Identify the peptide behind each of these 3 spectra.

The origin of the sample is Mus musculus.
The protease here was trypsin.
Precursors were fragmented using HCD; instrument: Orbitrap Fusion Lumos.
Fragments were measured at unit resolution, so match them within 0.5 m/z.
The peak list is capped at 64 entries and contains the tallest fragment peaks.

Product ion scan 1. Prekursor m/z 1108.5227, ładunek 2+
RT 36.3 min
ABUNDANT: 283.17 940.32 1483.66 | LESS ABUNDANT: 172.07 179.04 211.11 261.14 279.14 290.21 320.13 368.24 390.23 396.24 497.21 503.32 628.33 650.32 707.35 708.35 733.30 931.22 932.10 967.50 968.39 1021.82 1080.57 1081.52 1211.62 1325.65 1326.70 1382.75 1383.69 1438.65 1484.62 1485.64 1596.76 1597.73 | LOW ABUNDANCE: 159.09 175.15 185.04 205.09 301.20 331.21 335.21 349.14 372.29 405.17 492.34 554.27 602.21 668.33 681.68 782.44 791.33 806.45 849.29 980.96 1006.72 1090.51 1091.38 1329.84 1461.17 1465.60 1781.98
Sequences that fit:
1. SSYPGQITGNMIC[Carboxymethyl]VGFLEGGK | 0.99
Precursor mass error: +0.9 ppm; Share of listed intensity explained: 63%; Source protein: Trypsin (P00761); Order not shown by the fragments: C13-V14, G19-K21
Peak annotations: y18 2+ = 940.32 | y14 = 1483.66 | y14 M+1 = 1484.62 | y13 = 1382.75 | y7 = 707.35 | y9 = 967.50 | y13 M+1 = 1383.69 | y15 = 1596.76 | y15 M+1 = 1597.73 | y10 = 1080.57 | y3 = 261.14 | y19 2+ = 1021.82 | y7 M+1 = 708.35 | y5 = 503.32 | y12 = 1325.65 | y11 = 1211.62 | y10 M+1 = 1081.52 | y6 = 650.32 | y4 = 390.23 | y12 M+1 = 1326.70 | y18-H2O 2+ = 931.22 | b3-H2O = 320.13 | b7 = 733.30 | y9 M+1 = 968.39 | y14-H2O = 1465.60 | b5 = 492.34 | b2 = 175.15 | y4-H2O = 372.29 | y17 = 1781.98 | b6-H2O = 602.21

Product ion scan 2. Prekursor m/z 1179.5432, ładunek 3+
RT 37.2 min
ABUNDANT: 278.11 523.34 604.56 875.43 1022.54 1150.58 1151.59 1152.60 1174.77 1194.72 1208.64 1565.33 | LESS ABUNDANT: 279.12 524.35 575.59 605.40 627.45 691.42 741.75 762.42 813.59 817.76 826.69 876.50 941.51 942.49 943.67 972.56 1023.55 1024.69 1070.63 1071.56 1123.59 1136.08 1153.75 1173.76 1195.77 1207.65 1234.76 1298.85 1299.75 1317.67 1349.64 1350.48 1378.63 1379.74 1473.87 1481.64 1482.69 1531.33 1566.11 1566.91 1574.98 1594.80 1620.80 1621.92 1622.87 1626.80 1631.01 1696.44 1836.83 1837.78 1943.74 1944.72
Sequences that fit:
1. FRC[Carboxymethyl]PEALFQPSFLGMESC[Carboxymethyl]GIHETTFNSIMK | 0.90
Precursor mass error: +4.4 ppm; Share of listed intensity explained: 39%; Order not shown by the fragments: F1-E5, P10-F12, M15-E16, S17-I20, T23-I28, M29-K30
Peak annotations: b9 = 1150.58 | b9 M+1 = 1151.59 | y2 = 278.11 | y10 2+ = 604.56 | b7 = 875.43 | b8 = 1022.54 | y10 = 1207.65 | y8 = 941.51 | b22 2+ = 1298.85 | b18-H2O 2+ = 1071.56 | parent-H2O 3+ = 1173.76 | y9 = 1070.63 | b7 M+1 = 876.50 | b11-NH3 = 1317.67 | y14 2+ = 813.59 | y8 M+1 = 942.49 | b13 = 1594.80 | b6 = 762.42 | b5 = 691.42 | b14 2+ = 826.69 | b12 = 1481.64

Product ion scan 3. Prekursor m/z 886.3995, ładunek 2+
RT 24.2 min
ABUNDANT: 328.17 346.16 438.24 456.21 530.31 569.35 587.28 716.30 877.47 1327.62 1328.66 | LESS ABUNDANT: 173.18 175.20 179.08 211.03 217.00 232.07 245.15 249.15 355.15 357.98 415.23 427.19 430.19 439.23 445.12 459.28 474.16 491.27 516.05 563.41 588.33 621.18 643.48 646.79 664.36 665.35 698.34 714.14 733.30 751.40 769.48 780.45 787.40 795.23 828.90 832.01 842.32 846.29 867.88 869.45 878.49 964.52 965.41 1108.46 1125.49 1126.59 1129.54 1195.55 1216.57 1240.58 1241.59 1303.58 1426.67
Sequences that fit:
1. DETVSDC[Carboxymethyl]SPHIANIGR | 0.99
Precursor mass error: +0.1 ppm; Share of listed intensity explained: 42%; Source protein: F-actin-capping protein subunit beta (Capzb, P47757); Order not shown by the fragments: S8-P9, N13-I14
Peak annotations: y12 = 1327.62 | y5 = 530.31 | y12 M+1 = 1328.66 | b3 = 346.16 | b3-H2O or y3-NH3 = 328.17 | y12 2+ = 664.36 | y9 = 964.52 | b10 = 1129.54 | y10 = 1125.49 | y11 = 1240.58 | b2 = 245.15 | b4-H2O = 427.19 | y2 = 232.07 | y11 M+1 = 1241.59 | y4 = 459.28 | y7 = 780.45 | y10 M+1 = 1126.59 | y1 = 175.20 | y6 = 643.48 | y15 2+ = 828.90 | y13 = 1426.67 | b4 = 445.12 | y10 2+ = 563.41 | y9 M+1 = 965.41 | a2 = 217.00